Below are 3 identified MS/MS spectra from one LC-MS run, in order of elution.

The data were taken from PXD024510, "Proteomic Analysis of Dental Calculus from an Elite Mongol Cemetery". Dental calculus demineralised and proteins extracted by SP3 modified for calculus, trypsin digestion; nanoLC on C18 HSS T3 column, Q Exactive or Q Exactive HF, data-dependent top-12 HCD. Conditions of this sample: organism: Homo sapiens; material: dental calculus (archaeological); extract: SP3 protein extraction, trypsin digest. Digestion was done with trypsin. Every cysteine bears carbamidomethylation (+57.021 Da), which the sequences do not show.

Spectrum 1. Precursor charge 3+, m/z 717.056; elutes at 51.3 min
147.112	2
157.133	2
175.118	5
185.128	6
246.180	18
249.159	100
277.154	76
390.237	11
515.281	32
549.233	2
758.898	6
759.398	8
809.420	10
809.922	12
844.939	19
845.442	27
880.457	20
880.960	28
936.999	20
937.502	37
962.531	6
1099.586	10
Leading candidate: YLLAATFGNVHGVYKPGN(deam)VK
Match confidence: 98%
Calculated monoisotopic mass: 2148.1368 Da | Bonds covered: 10 of 19 | Residues the ladder does not order: Y1-L2, F7-V10, G12-K15, P16-N18
Matched peaks: 147.112 (y1), 157.133 (LA-CO internal), 185.128 (LA internal), 246.180 (y2), 249.159 (a2), 277.154 (b2), 390.237 (b3), 515.281 (y5), 758.898 (y14^2), 759.398 (y14^2 iso1), 809.420 (y15^2), 809.922 (y15^2 iso1), 844.939 (y16^2), 845.442 (y16^2 iso1), 880.457 (y17^2), 880.960 (y17^2 iso1), 936.999 (y18^2), 937.502 (y18^2 iso1), 962.531 (y9), 1099.586 (y10)

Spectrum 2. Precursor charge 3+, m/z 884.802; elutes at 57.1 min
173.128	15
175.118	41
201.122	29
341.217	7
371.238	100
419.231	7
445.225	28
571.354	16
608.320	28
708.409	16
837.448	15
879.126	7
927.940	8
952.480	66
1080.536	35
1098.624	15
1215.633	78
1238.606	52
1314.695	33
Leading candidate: VTIGFRPESLDVVSAQDEHSIPVR isolated at M+1
Match confidence: 90%
Calculated monoisotopic mass: 2650.3715 Da | Bonds covered: 11 of 23 | Residues the ladder does not order: V1-T2, I3-D11, S14-A15, S20-I21, P22-V23
Matched peaks: 173.128 (a2), 175.118 (y1), 201.122 (b2), 371.238 (y3), 419.231 (y7^2), 571.354 (y5), 608.320 (b11^2), 708.409 (y6), 837.448 (y7), 952.480 (y8), 1080.536 (y9), 1215.633 (b11), 1238.606 (y11), 1314.695 (b12)

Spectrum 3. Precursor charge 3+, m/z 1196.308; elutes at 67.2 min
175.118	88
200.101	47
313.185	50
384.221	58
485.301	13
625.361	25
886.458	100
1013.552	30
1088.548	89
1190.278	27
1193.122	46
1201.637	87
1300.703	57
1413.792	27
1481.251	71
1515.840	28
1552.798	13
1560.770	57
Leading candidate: AQLAVAAPHLWSAEDPYLHTLVLTTPGEVITDR isolated at M+2
Match confidence: 90%
Calculated monoisotopic mass: 3583.8675 Da | Bonds covered: 11 of 32 | Residues the ladder does not order: A1-Q2, V5-A7, P8-D15, P16-T20, P26-D32
Matched peaks: 175.118 (y1), 200.101 (b2), 313.185 (b3), 384.221 (b4), 625.361 (b7), 886.458 (y8), 1088.548 (y10), 1201.637 (y11), 1300.703 (y12), 1413.792 (y13), 1560.770 (b15)